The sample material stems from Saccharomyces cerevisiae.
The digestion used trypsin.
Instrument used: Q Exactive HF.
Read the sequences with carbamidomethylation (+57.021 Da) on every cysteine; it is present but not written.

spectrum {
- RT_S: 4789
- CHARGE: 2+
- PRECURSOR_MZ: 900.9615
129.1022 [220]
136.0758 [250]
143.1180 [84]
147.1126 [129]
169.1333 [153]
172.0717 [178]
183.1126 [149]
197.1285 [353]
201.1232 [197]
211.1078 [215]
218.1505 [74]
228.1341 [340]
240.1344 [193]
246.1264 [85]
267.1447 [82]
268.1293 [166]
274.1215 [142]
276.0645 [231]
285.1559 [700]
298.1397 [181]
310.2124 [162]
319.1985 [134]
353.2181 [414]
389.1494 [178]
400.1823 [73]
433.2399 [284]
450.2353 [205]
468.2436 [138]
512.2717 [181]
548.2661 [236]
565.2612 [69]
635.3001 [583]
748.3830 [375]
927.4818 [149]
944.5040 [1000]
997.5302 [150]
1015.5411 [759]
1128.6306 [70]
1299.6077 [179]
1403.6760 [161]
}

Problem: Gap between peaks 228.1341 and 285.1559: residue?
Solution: A gap of 57.0218 fits glycine (G), residue mass 57.0215.

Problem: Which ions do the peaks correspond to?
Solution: y1-18 129.10 | y1 147.11 | int(PV-28) 169.13 | int(NG) 172.07 | int(PV) 197.13 | y2-17 201.12 | b2-17 211.11 | y2 218.15 | b2 228.13 | int(CI-28) 246.13 | b3-18 267.14 | b3-17 268.13 | int(CI) 274.12 | int(DC) 276.06 | b3 285.16 | int(PVL) 310.21 | y3 319.20 | int(LDC) 389.15 | int(NGLD) 400.18 | y4 433.24 | int(PVLSD) 512.27 | y5 548.27 | y6 635.30 | y7 748.38 | y9-17 927.48 | y9 944.50 | y10-18 997.53 | y10 1015.54 | y11 1128.63 | y13 1403.68

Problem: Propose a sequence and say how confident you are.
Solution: LNGLDCIAPVLSDNTAK, probability 99%

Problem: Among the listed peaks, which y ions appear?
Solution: y1, y2, y3, y4, y5, y6, y7, y9, y10, y11 and y13.